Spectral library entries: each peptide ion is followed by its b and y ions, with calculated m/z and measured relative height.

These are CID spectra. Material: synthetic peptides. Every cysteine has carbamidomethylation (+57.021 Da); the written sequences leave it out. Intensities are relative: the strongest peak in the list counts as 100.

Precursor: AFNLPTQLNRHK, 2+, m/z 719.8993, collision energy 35
219.11 3 <b2>
284.17 3 <y2>
333.16 25 <b3>
440.27 5 <y3>
446.24 9 <b4>
497.28 19 <y8^2+>
543.29 2 <b5>
553.83 8 <y9^2+>
554.32 16 <y4>
610.85 19 <y10^2+>
644.34 9 <b6>
646.85 22 <b11^2+>
667.40 11 <y5>
684.38 8 <y11^2+>
795.46 5 <y6>
885.48 3 <b8>
896.51 6 <y7>
993.56 100 <y8>
1106.64 5 <y9>
1155.63 11 <b10>
1220.69 2 <y10>
1292.69 9 <b11>

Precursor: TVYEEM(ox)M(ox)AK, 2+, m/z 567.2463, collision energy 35
201.12 15 <b2>
364.19 5 <b3>
365.19 3 <y3>
467.19 100 <y7^2+>
493.23 3 <b4>
512.22 5 <y4>
516.72 2 <y8^2+>
622.27 2 <b5>
641.26 13 <y5>
770.31 16 <y6>
933.37 81 <y7>
987.38 2 <b8>

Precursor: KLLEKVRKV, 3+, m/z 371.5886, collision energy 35
251.18 5 <y4^2+>
306.71 4 <b5^2+>
315.23 19 <y5^2+>
356.24 2 <b6^2+>
379.75 2 <y6^2+>
402.28 4 <y3>
434.29 3 <b7^2+>
436.29 45 <y7^2+>
484.31 9 <b4>
492.83 100 <y8^2+>
501.35 7 <y4>
629.45 2 <y5>
758.49 2 <y6>

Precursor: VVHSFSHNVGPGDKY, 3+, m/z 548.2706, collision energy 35
182.08 2 <y1>
199.14 3 <b2>
290.14 2 <y5^2+>
310.18 4 <y2>
318.65 2 <y6^2+>
336.20 8 <b3>
397.70 6 <b7^2+>
423.24 2 <b4>
454.72 37 <b8^2+>
482.22 100 <y4>
493.74 7 <y9^2+>
504.26 29 <b9^2+>
532.77 16 <b10^2+>
579.28 12 <y5>
609.80 3 <b12^2+>
610.79 5 <y11^2+>
636.30 34 <y6>
654.30 18 <y12^2+>
667.32 9 <b13^2+>
722.83 34 <y13^2+>
731.37 8 <b14^2+>
735.37 9 <y7>
772.37 2 <y14^2+>
794.39 2 <b7>
849.41 6 <y8>
908.44 1 <b8>
1007.51 3 <b9>
1064.53 2 <b10>

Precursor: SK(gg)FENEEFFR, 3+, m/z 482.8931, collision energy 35
175.12 9 <y1>
235.13 8 <y3^2+>
299.65 5 <y4^2+>
303.65 1 <b4^2+>
322.19 30 <y2>
330.18 30 <b2>
360.67 6 <b5^2+>
364.17 5 <y5^2+>
421.20 10 <y6^2+>
425.19 41 <b6^2+>
469.26 100 <y3>
477.25 2 <b3>
489.71 12 <b7^2+>
559.25 36 <y8^2+>
563.25 10 <b8^2+>
598.30 54 <y4>
606.29 13 <b4>
636.78 3 <b9^2+>
680.32 1 <y9^2+>
720.33 9 <b5>
727.34 6 <y5>
841.38 1 <y6>
849.37 10 <b6>
978.42 2 <b7>

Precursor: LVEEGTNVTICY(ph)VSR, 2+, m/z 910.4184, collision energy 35
262.15 2 <y2>
342.20 2 <b3>
361.22 3 <y3>
471.24 5 <b4>
528.27 2 <b5>
596.27 2 <y9^2+>
604.25 10 <y4>
629.31 2 <b6>
675.30 2 <y11^2+>
739.82 12 <y12^2+>
743.36 5 <b7>
764.28 52 <y5>
804.34 26 <y13^2+>
842.43 29 <b8>
853.88 4 <y14^2+>
877.36 32 <y6>
943.47 6 <b9>
978.41 100 <y7>
1056.56 12 <b10>
1077.48 21 <y8>
1191.52 20 <y9>
1216.59 3 <b11>
1292.57 9 <y10>
1349.59 20 <y11>
1459.62 3 <b12>
1478.63 4 <y12>
1558.69 6 <b13>
1607.68 1 <y13>
1645.72 2 <b14>

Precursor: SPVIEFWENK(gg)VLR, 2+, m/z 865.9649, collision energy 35
284.16 14 <b3>
288.20 14 <y2>
387.27 16 <y3>
397.24 13 <b4>
526.29 28 <b5>
529.79 2 <y7^2+>
603.32 8 <y8^2+>
629.41 23 <y4>
667.85 4 <y9^2+>
672.83 3 <b10^2+>
673.36 29 <b6>
722.37 4 <b11^2+>
724.39 32 <y10^2+>
743.45 60 <y5>
773.92 23 <y11^2+>
778.91 3 <b12^2+>
822.45 21 <y12^2+>
859.43 3 <b7>
872.49 49 <y6>
988.48 22 <b8>
1058.57 100 <y7>
1102.52 8 <b9>
1205.64 88 <y8>
1334.69 62 <y9>
1344.66 17 <b10>
1443.73 16 <b11>
1447.77 21 <y10>
1546.84 6 <y11>
1556.81 28 <b12>

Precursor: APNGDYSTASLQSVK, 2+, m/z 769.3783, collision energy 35
246.18 1 <y2>
283.14 2 <b3>
333.21 12 <y3>
340.16 3 <b4>
366.72 3 <y7^2+>
455.19 25 <b5>
461.27 11 <y4>
574.36 13 <y5>
618.25 14 <b6>
628.31 1 <y12^2+>
661.39 42 <y6>
685.33 7 <y13^2+>
705.28 9 <b7>
732.43 35 <y7>
733.86 100 <y14^2+>
806.33 5 <b8>
833.47 39 <y8>
877.37 8 <b9>
920.50 94 <y9>
964.40 3 <b10>
1077.48 5 <b11>
1083.57 73 <y10>
1198.59 15 <y11>
1205.54 8 <b12>
1255.62 36 <y12>
1292.58 3 <b13>
1369.66 29 <y13>
1391.64 6 <b14>